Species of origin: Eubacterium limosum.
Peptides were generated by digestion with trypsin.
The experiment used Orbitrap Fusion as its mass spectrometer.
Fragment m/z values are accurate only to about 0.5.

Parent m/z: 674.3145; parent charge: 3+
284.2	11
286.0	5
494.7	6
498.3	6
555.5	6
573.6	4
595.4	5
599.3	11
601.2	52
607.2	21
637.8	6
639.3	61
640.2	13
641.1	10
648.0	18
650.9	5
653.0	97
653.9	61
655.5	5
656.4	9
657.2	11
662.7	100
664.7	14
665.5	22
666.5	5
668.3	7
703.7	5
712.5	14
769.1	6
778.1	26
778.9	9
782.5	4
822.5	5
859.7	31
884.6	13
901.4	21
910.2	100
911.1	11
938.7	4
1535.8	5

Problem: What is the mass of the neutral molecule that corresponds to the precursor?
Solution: 2019.922 Da [(m/z − 1.00728) × 3].

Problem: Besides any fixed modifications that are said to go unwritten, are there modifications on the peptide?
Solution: None to report.

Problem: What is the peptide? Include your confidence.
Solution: TTTYMESHSVDGLTVDHK
Assignment confidence: firm

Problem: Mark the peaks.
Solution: 284.2 is y2+, 498.3 is y4+, 573.6 is y15+++, 595.4 is y11-H2O++, 599.3 is y5+, 601.2 is y16-H2O+++, 607.2 is y16+++, 648.0 is y12++, 655.5 is b12++, 712.5 is y6+ or y13++, 769.1 is y14-H2O++, 778.1 is y14++, 859.7 is y15++, 884.6 is y8+, 901.4 is y16-H2O++ or y16-NH3++, 910.2 is y16++

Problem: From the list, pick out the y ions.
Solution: y2, y4, y5, y8, y12, y14, y15 and y16.

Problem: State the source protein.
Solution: aspartate kinase (B2M23_10335, A0AAC9QUH3), residues 2 to 19.

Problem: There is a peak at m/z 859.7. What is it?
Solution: The identity of the m/z 859.7 peak is y15++: the last 15 residues (YMESHSVDGLTVDHK), charge 2+.

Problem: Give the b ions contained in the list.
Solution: b12.